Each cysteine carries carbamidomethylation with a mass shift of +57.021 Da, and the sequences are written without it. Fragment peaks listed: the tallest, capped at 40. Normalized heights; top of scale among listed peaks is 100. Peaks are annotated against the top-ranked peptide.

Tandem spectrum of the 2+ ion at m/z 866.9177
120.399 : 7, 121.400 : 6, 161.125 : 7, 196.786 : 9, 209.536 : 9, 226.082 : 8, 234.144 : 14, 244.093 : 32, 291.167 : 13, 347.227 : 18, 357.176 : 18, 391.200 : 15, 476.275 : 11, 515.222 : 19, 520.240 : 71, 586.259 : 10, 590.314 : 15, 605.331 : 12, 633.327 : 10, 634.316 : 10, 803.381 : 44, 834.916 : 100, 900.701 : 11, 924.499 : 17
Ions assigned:
ion	m/z
y2	234.144
y3	291.167
b4	515.222
b5	586.259
y8	634.316
p-CH4SO++	834.916
Proposed peptide: RQDDAPLGVM(ox)GAGSAGSK, good, 90%
Chemical formula: C69H117N23O27S
Intensity explained: 34%
Source protein: Ataxin-2-like protein (LOC113495904, A0A7E5VQT9)
Organism: Trichoplusia ni
Precursor neutral mass: 1731.821 Da
Order not shown by the fragments: R1-D4, P6-M10, G11-A15, S17-K18

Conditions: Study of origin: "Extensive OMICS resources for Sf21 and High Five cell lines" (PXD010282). Species listed for the study: Spodoptera frugiperda and Trichoplusia ni. Experimental condition: strain: High Five; material: cells; extract: tryptic peptides, high pH reversed-phase prefractionated; method: MaxQuant Andromeda peak list, HCD FTMS. For digestion, trypsin was used. Note that fragments of known charge are reported as if singly charged.